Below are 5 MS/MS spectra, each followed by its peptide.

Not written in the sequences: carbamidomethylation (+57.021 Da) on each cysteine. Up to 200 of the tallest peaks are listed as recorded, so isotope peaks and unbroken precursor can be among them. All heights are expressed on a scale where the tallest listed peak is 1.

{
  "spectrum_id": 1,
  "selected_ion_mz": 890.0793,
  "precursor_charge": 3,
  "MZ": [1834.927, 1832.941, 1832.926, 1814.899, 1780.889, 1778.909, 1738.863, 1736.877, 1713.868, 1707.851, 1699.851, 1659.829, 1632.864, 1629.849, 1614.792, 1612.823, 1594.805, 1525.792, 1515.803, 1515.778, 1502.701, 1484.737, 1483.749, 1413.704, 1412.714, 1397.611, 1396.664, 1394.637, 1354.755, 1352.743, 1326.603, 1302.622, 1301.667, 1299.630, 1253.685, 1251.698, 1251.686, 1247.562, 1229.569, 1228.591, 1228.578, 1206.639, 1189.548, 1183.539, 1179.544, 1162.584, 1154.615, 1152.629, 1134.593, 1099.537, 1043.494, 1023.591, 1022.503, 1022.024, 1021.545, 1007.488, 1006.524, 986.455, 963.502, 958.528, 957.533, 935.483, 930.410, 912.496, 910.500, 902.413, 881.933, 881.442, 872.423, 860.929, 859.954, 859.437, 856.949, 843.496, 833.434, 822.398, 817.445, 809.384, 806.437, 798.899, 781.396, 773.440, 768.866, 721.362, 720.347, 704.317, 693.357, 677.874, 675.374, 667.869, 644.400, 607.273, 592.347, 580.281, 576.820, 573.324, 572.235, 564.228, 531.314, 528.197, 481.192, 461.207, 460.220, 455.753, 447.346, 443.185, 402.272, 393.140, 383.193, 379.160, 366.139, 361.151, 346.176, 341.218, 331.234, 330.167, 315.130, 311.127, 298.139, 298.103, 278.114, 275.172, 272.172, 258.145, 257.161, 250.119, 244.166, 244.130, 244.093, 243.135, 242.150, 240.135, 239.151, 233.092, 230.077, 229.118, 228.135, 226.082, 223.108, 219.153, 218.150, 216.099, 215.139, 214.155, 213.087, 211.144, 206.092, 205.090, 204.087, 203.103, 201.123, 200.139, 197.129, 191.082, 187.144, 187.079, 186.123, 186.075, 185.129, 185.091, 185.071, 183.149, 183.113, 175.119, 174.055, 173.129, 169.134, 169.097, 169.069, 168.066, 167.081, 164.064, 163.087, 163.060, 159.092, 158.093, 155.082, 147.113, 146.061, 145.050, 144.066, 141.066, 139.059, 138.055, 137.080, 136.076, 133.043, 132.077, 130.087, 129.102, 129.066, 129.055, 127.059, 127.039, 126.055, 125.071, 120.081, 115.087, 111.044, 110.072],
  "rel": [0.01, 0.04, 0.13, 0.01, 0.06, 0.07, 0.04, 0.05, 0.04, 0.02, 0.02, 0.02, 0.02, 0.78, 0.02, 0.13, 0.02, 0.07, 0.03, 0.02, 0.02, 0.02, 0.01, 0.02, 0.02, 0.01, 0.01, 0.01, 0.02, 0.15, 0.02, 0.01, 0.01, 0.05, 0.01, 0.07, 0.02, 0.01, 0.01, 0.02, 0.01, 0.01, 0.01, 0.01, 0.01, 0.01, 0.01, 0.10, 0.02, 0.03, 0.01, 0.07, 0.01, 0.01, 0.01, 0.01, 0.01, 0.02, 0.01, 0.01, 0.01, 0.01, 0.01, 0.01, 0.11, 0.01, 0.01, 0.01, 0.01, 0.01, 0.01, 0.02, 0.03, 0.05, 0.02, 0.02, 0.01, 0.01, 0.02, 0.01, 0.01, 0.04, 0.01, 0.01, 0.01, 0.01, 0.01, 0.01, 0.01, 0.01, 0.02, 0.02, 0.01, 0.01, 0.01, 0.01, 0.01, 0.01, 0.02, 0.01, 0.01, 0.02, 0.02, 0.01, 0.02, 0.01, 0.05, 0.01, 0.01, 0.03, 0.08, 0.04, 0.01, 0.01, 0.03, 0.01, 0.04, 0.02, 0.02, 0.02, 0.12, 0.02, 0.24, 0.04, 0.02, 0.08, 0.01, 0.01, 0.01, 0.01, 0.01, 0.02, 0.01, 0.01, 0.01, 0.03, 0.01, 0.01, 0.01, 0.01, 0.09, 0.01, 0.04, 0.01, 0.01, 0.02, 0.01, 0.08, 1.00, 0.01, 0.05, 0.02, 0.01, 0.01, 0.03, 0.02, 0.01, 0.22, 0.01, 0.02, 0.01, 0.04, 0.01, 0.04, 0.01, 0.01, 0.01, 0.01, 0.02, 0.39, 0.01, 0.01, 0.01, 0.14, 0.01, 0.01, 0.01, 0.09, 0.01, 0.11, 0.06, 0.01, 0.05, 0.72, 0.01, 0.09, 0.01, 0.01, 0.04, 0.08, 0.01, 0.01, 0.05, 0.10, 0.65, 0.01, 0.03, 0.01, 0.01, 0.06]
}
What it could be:
* NYTVELHELEALAK carrying about 1038 Da of N-glycan of unsettled composition | 90%
Explained peaks: ox HexNAc 204.087, Y0 1629.849, ox HexNAc fragment 138.055, ox HexNAc-2H2O 168.066, ox HexNAc-H2O 186.075, y12 1352.743, Y1 1832.926, b2 278.114, y8 910.500, y10 1152.629, y1 147.113, y2 218.150, immonium Y 136.076, ox HexNAc M+1 205.090, y1-H2O 129.102, a2 250.119, ox HexHexNAc 366.139, y11 1251.698, y9 1023.591, ox HexNAc fragment 144.066, immonium H 110.072, y4 402.272, ox HexNAc fragment M+1 139.059, y2-NH3 201.123, b11 1299.630, y1-NH3 130.087, y7 773.440, b3-H2O 361.151, int(EL-CO) 215.139, int(VE) 229.118, y3 331.234, y13 1515.803, b3 379.160, b9 1099.537, b4-H2O 460.220, ox HexNAc-2H2O M+1 169.069, y6 644.400, b8 986.455, b12 1412.714, ox HexNAc-H2O M+1 187.079, y2-H2O 200.139, y5 531.314, b10 1228.591, b4-NH3 461.207, b5 607.273, b13 1483.749, ox HexNAc M+2 206.092, int(EL) 243.135, int(AL) 185.129, int(TVE) 330.167, y2 M+1 219.153, immonium Y M+1 137.080

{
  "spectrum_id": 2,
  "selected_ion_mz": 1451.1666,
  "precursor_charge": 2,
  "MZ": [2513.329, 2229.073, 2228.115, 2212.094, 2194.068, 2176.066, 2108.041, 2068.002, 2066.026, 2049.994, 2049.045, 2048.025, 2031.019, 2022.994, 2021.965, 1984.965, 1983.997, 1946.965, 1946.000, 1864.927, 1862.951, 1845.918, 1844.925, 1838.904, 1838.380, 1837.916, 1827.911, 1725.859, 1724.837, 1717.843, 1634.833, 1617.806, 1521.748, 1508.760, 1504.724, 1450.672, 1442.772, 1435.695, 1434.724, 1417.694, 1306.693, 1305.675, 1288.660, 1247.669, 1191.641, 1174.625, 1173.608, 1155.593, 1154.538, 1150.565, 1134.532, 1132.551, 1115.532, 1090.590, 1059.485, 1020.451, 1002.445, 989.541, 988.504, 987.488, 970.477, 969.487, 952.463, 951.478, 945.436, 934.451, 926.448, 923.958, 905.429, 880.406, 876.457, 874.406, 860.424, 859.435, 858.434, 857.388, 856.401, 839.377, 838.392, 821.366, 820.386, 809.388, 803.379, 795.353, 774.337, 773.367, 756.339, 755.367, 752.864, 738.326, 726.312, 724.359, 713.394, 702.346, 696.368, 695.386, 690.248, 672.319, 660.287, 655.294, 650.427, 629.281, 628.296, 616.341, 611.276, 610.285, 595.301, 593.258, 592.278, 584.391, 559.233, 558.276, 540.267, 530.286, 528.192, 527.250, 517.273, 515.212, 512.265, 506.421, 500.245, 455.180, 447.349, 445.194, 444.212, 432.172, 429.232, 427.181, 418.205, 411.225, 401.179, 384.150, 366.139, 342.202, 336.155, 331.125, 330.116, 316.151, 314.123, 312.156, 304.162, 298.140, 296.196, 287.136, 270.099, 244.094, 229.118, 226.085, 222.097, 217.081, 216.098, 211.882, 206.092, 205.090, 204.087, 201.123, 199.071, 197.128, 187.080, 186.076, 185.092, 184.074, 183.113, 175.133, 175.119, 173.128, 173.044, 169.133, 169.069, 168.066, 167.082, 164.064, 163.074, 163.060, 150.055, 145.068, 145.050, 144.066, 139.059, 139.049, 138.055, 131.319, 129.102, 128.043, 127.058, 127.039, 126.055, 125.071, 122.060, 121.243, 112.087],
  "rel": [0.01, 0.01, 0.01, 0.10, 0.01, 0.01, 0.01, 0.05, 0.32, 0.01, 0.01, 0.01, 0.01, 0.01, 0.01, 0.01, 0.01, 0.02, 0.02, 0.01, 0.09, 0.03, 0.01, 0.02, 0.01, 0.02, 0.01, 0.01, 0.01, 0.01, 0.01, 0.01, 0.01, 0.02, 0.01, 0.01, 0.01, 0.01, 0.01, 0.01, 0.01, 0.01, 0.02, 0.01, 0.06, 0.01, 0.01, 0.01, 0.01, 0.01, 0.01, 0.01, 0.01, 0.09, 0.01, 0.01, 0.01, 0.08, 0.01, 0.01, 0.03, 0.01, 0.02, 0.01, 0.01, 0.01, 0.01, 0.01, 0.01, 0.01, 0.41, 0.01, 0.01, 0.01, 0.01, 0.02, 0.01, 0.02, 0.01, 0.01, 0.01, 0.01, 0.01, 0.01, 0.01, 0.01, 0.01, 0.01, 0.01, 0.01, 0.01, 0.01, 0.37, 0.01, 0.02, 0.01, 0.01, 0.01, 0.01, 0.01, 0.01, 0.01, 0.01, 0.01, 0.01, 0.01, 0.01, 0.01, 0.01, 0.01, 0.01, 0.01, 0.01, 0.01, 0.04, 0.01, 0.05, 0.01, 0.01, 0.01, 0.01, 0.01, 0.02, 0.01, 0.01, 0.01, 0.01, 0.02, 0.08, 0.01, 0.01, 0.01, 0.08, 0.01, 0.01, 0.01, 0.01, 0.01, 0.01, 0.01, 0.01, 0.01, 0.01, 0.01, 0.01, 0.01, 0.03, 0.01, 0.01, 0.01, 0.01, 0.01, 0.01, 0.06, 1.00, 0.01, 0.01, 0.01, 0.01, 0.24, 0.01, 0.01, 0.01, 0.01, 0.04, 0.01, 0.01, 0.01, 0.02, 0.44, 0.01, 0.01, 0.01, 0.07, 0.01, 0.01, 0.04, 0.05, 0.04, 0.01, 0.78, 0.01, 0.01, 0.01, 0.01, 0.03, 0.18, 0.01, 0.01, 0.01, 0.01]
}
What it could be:
* IDLSEN(+1038.38)TTIYPVVNER | 90%
Explained peaks: ox HexNAc 204.087, ox HexNAc fragment 138.055, ox HexNAc-2H2O 168.066, y7 876.457, y6 713.394, Y1 2066.026, ox HexNAc-H2O 186.076, Y1+Fuc 2212.094, y9 1090.590, Y0 1862.951, ox HexHexNAc 366.139, y8 989.541, y3 418.205, ox HexNAc M+1 205.090, y10 1191.641, ox HexNAc fragment 144.066, y4 517.273, ox HexNAc fragment M+1 139.059, ox Hex2HexNAc 528.192, y1 175.119, b9-NH3 970.477, b2 229.118, ox HexNAc-2H2O M+1 169.069, y11-NH3 1288.660, b8-NH3 857.388, y6-NH3 696.368, b8-H2O 856.401, b10-H2O 1132.551, y2 304.162, b9-H2O 969.487, b7 773.367, y7-NH3 859.435, ox HexNAc-H2O M+1 187.080, b3 342.202, a2 201.123, b7-NH3 756.339, b4 429.232, int(SE) 217.081, int(DLSE) 445.194, int(SENT) 432.172, int(DLS) 316.151, int(NT) 216.098, int(DLS-H2O) 298.140, int(SEN) 331.125, int(LSEN) 444.212, int(PVV) 296.196, ox HexNAc fragment M+1 145.068, int(PV) 197.128, int(PV-CO) 169.133, int(EN) 244.094, int(SE-H2O) 199.071, ox HexNAc M+2 206.092, immonium R-NH3 112.087

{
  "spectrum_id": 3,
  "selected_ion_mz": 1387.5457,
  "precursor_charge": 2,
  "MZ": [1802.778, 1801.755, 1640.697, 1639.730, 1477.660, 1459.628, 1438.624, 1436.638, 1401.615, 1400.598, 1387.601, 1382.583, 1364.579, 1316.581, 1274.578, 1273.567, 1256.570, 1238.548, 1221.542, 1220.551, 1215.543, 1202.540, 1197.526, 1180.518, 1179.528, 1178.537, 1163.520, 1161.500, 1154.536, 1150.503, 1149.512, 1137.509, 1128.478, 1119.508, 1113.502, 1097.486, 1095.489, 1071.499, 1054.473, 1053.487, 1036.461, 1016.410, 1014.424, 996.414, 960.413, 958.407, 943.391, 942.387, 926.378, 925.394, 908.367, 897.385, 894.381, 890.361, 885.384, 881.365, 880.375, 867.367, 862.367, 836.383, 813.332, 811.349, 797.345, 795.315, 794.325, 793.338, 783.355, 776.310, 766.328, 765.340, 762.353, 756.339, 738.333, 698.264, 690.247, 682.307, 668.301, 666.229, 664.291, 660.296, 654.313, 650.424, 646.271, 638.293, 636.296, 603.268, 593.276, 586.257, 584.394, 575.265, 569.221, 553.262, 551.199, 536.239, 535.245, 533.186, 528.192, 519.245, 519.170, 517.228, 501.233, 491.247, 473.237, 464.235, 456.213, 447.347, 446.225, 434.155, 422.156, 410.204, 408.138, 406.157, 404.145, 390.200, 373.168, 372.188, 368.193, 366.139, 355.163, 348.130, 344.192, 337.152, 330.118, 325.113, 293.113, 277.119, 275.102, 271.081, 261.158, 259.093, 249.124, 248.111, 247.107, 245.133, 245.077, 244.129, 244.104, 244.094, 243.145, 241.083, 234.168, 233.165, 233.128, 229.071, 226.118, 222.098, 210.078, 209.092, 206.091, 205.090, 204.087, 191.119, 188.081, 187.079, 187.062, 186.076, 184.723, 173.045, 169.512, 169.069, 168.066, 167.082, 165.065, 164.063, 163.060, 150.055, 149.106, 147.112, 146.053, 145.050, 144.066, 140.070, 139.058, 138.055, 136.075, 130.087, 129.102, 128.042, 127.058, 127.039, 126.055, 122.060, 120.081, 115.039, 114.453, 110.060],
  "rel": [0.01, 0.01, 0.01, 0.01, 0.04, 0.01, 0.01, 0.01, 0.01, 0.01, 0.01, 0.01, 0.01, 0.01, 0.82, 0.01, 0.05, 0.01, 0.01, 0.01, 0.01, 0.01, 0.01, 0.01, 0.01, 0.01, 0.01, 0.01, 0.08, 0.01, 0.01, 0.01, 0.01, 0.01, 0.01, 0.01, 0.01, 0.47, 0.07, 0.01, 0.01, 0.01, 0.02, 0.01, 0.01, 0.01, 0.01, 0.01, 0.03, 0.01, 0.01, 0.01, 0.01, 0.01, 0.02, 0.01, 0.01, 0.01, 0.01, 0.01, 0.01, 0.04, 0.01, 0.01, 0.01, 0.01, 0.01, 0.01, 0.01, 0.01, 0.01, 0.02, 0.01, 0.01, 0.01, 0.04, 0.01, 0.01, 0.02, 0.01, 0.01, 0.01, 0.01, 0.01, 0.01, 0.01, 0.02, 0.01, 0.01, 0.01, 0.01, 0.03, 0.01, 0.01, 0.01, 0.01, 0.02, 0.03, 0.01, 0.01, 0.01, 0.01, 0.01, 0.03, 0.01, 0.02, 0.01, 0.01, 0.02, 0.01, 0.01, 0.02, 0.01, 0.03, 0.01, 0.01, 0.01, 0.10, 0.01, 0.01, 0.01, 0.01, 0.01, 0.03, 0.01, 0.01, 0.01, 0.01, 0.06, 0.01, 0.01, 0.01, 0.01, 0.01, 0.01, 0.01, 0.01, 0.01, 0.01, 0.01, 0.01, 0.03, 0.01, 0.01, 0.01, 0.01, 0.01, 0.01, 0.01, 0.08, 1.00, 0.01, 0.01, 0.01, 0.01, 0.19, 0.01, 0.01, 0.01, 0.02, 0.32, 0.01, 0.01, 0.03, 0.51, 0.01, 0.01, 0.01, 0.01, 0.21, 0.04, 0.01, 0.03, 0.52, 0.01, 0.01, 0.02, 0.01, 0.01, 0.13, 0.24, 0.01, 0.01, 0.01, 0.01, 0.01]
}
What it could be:
* LFEEYEN(+1702.58)K | 90%
Explained peaks: ox HexNAc 204.087, Y1 1274.578, ox HexNAc fragment 138.055, Y0 1071.499, ox HexNAc-2H2O 168.066, ox HexNAc-H2O 186.076, ox HexHexNAc 366.139, ox HexNAc M+1 205.090, b2 261.158, b6 811.349, ox HexNAc fragment 144.066, Y2 1477.660, b5 682.307, b4 519.245, b3 390.200, ox HexNAc fragment M+1 139.058, a2 233.165, y4 553.262, ox HexNAc-2H2O M+1 169.069, y1-H2O 129.102, int(FEE) 406.157, b5-H2O 664.291, int(EEY) 422.156, ox Hex2HexNAc 528.192, ox HexNAc-H2O M+1 187.079, a5 654.313, immonium F 120.081, y2-NH3 244.129, int(EY) 293.113, int(EE) 259.093, int(EEY-H2O) 404.145, y4-NH3 536.239, b3-H2O 372.188, int(FE) 277.119, int(FEEY) 569.221, int(EEYE) 551.199, ox HexNAc M+2 206.091, a6 783.355, a4 491.247, a2 M+1 234.168, int(EY-H2O) 275.102, int(EE-H2O) 241.083, y2-H2O 243.145, int(EN) 244.094, y2-NH3 M+1 245.133, ox HexNAc-H2O M+2 188.081, int(FE-CO) 249.124

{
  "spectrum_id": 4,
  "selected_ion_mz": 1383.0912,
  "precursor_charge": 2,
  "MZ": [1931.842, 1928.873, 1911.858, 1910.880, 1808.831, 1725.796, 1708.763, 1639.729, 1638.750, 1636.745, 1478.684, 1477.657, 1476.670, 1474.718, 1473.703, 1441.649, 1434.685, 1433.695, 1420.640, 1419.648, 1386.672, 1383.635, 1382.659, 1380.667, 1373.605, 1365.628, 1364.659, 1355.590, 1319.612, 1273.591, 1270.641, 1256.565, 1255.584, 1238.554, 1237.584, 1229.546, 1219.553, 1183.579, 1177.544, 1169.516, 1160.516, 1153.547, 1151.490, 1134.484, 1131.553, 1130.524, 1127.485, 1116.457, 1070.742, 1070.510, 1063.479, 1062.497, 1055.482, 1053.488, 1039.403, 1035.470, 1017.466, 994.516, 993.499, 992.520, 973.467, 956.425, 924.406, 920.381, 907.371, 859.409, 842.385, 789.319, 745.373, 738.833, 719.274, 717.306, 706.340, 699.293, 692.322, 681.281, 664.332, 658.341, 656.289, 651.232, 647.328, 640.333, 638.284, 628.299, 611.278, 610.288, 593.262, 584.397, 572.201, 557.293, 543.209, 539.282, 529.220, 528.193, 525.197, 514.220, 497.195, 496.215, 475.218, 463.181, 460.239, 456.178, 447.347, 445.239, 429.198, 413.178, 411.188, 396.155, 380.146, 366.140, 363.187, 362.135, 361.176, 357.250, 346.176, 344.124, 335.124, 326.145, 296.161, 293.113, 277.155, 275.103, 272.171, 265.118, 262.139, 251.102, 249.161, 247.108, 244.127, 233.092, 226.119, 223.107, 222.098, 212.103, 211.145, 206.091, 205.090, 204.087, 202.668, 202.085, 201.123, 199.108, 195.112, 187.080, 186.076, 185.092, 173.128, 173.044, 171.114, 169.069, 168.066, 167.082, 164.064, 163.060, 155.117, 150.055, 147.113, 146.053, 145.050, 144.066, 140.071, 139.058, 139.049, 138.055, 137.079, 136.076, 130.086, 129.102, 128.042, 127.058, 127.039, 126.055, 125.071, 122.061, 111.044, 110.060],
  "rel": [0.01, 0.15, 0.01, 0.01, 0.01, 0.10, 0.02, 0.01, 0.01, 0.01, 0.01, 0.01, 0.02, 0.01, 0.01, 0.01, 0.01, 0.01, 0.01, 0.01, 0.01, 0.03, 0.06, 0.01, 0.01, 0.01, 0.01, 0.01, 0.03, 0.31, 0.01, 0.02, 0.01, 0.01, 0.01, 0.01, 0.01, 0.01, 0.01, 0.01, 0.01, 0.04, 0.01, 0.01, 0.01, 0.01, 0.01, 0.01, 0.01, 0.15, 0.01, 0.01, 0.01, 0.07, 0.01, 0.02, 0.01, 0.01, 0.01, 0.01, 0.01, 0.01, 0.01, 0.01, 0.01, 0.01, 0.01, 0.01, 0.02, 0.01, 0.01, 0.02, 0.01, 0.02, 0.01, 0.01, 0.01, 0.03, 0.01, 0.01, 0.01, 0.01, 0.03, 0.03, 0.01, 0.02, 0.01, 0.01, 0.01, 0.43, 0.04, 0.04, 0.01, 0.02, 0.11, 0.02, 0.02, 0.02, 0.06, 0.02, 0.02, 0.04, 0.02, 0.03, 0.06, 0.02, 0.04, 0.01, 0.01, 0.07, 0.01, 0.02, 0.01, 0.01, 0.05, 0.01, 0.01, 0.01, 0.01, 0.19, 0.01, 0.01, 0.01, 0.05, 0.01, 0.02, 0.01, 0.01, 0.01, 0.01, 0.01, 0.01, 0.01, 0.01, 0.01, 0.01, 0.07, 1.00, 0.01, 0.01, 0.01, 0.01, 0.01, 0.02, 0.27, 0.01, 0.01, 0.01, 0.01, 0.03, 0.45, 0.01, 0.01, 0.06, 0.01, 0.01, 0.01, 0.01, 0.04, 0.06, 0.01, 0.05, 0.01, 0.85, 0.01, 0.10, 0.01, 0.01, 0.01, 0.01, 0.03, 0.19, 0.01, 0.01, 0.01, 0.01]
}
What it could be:
* YEYSIPNNSTPPTDK plus an N-glycan near 1038 Da; its composition is open, taking the precursor as the M+1 isotope peak | 90%
Explained peaks: ox HexNAc 204.087, ox HexNAc fragment 138.055, ox HexNAc-2H2O 168.066, y5 557.293, ox HexNAc-H2O 186.076, b2 293.113, y10 1070.510, Y1 1928.873, b4-H2O 525.197, immonium Y 136.076, Y0 1725.796, ox HexHexNAc 366.140, ox HexNAc M+1 205.090, y10-NH3 1053.488, ox HexNAc fragment 144.066, a2 265.118, ox HexNAc fragment M+1 139.058, y5-H2O 539.282, b3 456.178, b4 543.209, int(PPTD) 411.188, y6 658.341, ox HexNAc-2H2O M+1 169.069, b5-H2O 638.284, y4 460.239, ox Hex2HexNAc 528.193, int(EYS-H2O) 362.135, y7 745.373, ox HexNAc-H2O M+1 187.080, int(YS) 251.102, int(PNNS) 413.178, y1 147.113, y3 363.187, int(PNN) 326.145, int(PNNSTP) 611.278, b10-H2O 1151.490, int(PN) 212.103, y1-H2O 129.102, int(YS-CO) 223.107, int(TPP) 296.161, int(EYS) 380.146, immonium Y M+1 137.079, int(YS-H2O) 233.092, ox HexNAc M+2 206.091, int(SI-CO) 173.128, int(TP) 199.108, int(SI) 201.123, int(PP) 195.112, y2-H2O 244.127, int(IP) 211.145, int(TP-CO) 171.114

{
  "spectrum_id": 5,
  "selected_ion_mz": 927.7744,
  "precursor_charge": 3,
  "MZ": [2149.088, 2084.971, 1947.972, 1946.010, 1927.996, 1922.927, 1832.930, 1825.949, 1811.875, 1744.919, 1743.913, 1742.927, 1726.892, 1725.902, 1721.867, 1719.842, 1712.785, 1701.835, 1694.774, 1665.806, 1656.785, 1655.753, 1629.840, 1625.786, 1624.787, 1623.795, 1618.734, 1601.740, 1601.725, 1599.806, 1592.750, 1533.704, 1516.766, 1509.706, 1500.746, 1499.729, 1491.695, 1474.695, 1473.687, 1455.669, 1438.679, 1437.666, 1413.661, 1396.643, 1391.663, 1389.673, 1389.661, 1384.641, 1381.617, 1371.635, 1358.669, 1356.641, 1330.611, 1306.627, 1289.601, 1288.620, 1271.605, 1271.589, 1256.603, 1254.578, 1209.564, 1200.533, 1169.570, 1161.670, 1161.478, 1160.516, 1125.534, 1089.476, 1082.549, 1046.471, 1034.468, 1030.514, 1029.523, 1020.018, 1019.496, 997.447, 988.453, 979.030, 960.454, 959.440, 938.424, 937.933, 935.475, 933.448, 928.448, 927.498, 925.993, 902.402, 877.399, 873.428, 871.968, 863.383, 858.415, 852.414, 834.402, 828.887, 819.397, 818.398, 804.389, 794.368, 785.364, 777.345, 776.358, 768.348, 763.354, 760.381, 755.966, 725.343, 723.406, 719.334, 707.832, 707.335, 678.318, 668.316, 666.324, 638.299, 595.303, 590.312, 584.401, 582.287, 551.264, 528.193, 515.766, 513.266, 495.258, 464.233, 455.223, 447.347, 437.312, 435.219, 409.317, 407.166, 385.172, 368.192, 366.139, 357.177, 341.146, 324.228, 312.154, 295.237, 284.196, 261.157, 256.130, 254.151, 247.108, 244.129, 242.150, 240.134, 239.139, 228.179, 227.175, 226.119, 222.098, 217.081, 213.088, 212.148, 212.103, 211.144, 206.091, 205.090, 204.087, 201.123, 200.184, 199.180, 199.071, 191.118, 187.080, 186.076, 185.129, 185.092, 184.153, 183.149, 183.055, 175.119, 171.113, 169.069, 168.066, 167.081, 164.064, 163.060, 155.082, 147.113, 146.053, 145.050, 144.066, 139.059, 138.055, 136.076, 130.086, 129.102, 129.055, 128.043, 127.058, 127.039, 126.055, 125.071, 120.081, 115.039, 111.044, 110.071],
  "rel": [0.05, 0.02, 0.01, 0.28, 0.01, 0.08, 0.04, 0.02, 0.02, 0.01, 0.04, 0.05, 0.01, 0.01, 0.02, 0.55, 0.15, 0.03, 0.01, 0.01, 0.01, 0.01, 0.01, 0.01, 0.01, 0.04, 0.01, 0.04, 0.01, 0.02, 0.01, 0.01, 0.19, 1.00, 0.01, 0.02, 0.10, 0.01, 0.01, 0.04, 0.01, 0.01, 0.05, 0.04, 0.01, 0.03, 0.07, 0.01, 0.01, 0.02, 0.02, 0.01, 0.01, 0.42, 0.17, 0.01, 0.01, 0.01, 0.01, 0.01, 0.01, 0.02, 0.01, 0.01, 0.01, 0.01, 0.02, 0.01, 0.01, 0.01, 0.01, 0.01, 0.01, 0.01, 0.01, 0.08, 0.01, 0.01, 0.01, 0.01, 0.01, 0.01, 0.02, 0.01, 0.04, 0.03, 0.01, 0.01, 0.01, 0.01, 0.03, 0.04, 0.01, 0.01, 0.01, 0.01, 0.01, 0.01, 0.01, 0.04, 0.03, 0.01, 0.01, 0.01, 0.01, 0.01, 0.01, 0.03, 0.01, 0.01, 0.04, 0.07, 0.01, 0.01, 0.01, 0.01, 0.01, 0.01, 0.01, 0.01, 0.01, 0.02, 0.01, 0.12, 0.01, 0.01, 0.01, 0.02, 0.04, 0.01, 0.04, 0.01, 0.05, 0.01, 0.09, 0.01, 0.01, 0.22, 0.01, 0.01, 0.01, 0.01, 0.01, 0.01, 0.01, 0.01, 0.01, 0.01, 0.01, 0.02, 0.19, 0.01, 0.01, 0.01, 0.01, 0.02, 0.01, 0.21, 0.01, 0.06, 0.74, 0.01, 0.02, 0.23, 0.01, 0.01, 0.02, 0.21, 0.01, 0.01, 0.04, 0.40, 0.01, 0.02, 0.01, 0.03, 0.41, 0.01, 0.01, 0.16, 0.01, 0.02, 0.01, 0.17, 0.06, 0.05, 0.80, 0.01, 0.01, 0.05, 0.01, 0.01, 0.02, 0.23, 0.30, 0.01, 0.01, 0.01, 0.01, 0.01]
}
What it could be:
* LLPIPGTEKPDFSSNK carrying about 1038 Da of N-glycan of unsettled composition | 90%
Explained peaks: ox HexNAc fragment 138.055, ox HexNAc 204.087, y12 1306.627, ox HexNAc-2H2O 168.066, int(LP-CO) 183.149, Y1 1946.010, a2 199.180, b3 324.228, ox HexNAc-H2O 186.076, int(LP) 211.144, b2 227.175, y14 1516.766, y12-NH3 1289.601, int(PGTEK) 513.266, ox HexHexNAc 366.139, ox HexNAc fragment 144.066, ox HexNAc M+1 205.090, ox HexNAc fragment M+1 139.059, Y2 2149.088, y1-H2O 129.102, int(PGTE) 385.172, Y0 1742.927, b4 437.312, a4 409.317, int(LP-CO) M+1 184.153, y7 794.368, ox HexNAc-2H2O M+1 169.069, Y0++ 871.968, y14-NH3 1499.729, a2 M+1 200.184, int(LP) M+1 212.148, y1 147.113, b2 M+1 228.179, ox Hex2HexNAc 528.193, ox HexNAc-H2O M+1 187.080, y5 582.287, y7-NH3 777.345, int(PGT) 256.130, immonium F 120.081, int(PG) 155.082, int(PD-CO) 185.092, int(PD) 213.088, y14-NH3 M+1 1500.746, ox HexNAc M+2 206.091

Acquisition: The study covers Spodoptera frugiperda and Trichoplusia ni. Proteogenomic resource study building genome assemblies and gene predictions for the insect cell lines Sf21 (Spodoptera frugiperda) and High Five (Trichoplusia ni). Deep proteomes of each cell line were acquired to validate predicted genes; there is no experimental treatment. The enzyme used for digestion was trypsin. Peaks come from MaxQuant's processed lists, in which most multiply charged fragments are given as 1+.